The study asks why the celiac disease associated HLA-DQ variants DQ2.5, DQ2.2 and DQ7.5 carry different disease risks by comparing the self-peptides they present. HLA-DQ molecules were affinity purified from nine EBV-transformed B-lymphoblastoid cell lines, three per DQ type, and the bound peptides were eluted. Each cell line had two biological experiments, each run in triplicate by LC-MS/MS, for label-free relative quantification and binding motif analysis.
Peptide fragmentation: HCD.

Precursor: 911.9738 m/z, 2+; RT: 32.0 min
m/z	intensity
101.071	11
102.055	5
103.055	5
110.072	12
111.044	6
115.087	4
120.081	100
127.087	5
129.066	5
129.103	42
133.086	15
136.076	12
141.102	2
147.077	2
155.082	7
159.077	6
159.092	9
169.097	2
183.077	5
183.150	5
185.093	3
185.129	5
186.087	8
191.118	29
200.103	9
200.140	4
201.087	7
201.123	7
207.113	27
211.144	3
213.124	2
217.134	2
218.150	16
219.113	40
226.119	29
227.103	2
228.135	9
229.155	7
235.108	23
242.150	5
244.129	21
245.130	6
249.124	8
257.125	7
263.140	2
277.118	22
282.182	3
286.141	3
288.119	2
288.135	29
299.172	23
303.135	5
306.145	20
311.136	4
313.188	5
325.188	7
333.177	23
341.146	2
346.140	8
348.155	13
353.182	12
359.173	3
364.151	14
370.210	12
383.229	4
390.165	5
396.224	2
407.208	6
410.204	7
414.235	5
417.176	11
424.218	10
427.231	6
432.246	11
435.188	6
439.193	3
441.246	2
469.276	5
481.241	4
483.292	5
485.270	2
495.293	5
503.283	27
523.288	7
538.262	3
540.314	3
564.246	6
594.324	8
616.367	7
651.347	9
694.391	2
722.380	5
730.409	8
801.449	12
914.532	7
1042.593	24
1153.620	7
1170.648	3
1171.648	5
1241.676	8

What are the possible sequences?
{"FASFEAQGALANIAVDKA": "95%"}

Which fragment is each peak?
101.071 [Q immonium] | 102.055 [E immonium] | 120.081 [F immonium] | 191.118 [a2] | 200.140 [y2-H2O] | 201.123 [y2-NH3] | 218.150 [y2] | 219.113 [b2] | 242.150 [internal GAL] | 257.125 [internal AQG] | 286.141 [internal AVD] | 288.135 [b3-H2O] | 299.172 [internal LAN] | 306.145 [b3] | 313.188 [internal GALA] | 333.177 [y3] | 346.140 [internal SFE-H2O] | 348.155 [internal FEA] | 364.151 [internal SFE] | 370.210 [internal QGAL] | 414.235 [y4-H2O] | 432.246 [y4] | 435.188 [internal ASFE] | 485.270 [y5-H2O] | 503.283 [y5] | 564.246 [b5-H2O] | 616.367 [y6] | 730.409 [y7] | 801.449 [y8] | 914.532 [y9] | 1042.593 [y11] | 1153.620 [y12-NH3] | 1170.648 [y12] | 1241.676 [y13]

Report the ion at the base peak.
The ion F immonium accounts for m/z 120.081: the immonium ion of phenylalanine.